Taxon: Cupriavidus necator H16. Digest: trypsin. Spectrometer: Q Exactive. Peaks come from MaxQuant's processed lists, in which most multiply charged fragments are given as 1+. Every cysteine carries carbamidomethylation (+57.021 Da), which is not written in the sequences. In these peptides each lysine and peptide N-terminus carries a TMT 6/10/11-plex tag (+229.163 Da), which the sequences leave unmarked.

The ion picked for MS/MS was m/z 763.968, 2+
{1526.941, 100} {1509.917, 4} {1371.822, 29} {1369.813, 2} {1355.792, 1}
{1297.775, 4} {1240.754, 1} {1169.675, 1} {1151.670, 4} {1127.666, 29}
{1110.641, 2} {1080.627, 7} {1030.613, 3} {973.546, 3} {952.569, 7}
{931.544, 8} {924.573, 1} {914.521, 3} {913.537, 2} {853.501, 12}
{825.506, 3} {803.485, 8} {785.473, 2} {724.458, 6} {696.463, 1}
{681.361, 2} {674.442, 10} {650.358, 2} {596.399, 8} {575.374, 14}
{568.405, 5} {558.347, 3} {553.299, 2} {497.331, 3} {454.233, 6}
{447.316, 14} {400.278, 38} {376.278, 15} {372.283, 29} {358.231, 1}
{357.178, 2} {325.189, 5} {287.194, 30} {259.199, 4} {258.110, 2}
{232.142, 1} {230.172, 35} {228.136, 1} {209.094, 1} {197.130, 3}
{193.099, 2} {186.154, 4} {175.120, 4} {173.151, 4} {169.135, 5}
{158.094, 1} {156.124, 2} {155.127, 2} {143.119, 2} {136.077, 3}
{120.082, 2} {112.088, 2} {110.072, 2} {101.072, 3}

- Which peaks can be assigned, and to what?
  376.28 y1 +K; 447.32 y2 +A; 575.37 y3 +Q; 674.44 y4 +V; 803.49 y5 +E; 931.54 y6 +Q; 1030.61 y7 +V; 1127.67 y8 +P; 1240.75 y9 +L; 287.19 b1 +G; 400.28 b2 +L; 497.33 b3 +P; 596.40 b4 +V; 724.46 b5 +Q; 853.50 b6 +E; 952.57 b7 +V; 1080.63 b8 +Q; 1151.67 b9 +A; 558.35 y3-NH3; 785.47 y5-H2O; 913.54 y6-H2O; 914.52 y6-NH3; 1110.64 y8-NH3; 259.20 a1; 372.28 a2; 568.41 a4; 696.46 a5; 825.51 a6; 924.57 a7; 1526.94 precursor; 169.14 int. PV-CO; 197.13 int. PV; 228.14 int. VQ; 258.11 int. QE; 325.19 int. PVQ; 357.18 int. VQE; 454.23 int. PVQE; 553.30 int. PVQEV; 681.36 int. PVQEVQ; 101.07 imm. Q; 230.17 tag ion

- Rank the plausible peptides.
  GLPVQEVQAK (0.99)

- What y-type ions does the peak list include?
  y1, y2, y3, y4, y5, y6, y7, y8 and y9.

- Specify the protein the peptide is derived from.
  Isoleucine--tRNA ligase (ileS, Q0K7A0), residues 121 to 130.

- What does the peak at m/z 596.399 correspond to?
  m/z 596.399 is b4: the first 4 residues (GLPV), charge 1+.

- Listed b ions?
  b1, b2, b3, b4, b5, b6, b7, b8 and b9.